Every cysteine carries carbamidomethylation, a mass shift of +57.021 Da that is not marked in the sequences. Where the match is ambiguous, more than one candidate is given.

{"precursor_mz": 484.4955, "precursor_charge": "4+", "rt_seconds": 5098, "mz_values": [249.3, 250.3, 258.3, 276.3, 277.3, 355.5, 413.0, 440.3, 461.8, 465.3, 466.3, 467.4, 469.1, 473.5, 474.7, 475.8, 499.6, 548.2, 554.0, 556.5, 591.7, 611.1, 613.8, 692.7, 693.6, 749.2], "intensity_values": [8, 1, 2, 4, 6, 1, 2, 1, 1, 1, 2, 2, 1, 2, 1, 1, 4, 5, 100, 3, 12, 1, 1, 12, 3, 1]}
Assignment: YLYLRN(+0.98)NQIDHIDEK (prob. 0.35) / YLYLRNNQ(+0.98)IDHIDEK (prob. 0.30) / YLYLRNN(+0.98)QIDHIDEK (prob. 0.20)
These differ only in where the modification sits.
From protein: Lumican (LUM, P51884) | Protein's organism: Homo sapiens | Measured neutral mass: 1933.953 Da
Fragment matches (first sequence):
276.3  y2
556.5  y9(2+)
591.7  y14(3+)
277.3  b2
413.0  b6(2+)
258.3  y2-H2O
249.3  a2
554.0  y13(3+) or b13(3+)

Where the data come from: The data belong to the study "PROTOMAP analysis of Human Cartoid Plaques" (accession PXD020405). Organism(s): Homo sapiens. Recorded for this sample: material: carotid atherosclerotic plaque tissue; clinical group: carotid atherosclerosis; method: SDS-PAGE in-gel tryptic digest, label-free LC-MS/MS; fraction: gel band 10. Proteolysis was carried out with trypsin. Fragmented using CID. Fragment tolerance: 0.5 m/z.